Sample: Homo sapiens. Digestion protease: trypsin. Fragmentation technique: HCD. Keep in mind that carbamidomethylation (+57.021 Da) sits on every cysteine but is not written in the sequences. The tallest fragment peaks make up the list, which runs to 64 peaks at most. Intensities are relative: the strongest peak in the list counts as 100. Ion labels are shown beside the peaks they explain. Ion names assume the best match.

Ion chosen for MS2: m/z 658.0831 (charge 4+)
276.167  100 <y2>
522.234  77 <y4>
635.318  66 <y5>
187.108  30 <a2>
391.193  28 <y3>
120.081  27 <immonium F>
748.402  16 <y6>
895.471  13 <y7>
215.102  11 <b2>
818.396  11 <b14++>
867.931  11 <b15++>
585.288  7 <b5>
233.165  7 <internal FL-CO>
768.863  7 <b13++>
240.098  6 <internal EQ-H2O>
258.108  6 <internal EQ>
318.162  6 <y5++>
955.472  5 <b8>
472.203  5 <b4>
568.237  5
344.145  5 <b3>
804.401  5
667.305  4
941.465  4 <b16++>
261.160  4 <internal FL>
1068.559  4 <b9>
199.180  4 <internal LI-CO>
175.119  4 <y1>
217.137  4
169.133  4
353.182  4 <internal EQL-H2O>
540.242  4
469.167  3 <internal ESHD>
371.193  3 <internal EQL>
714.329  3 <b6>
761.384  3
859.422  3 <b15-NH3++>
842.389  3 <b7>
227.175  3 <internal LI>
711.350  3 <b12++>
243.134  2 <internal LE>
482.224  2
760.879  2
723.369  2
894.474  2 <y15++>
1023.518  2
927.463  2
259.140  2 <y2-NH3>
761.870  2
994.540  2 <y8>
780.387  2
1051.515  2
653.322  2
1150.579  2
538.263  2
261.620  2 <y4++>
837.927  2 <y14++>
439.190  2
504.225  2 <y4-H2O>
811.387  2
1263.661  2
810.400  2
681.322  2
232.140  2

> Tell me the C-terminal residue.
Arginine [R].

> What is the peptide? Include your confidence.
DVEQLEQLIESHDVVFLLMDTR
Match confidence: 99%

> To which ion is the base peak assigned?
m/z 276.167 is due to y2, that is, the last 2 residues (TR), charge 1+.

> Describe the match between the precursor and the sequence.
-2.7 ppm, based on a calculated m/z of 658.0849.

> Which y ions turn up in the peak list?
y1, y2, y3, y4, y5, y6, y7, y8, y14 and y15.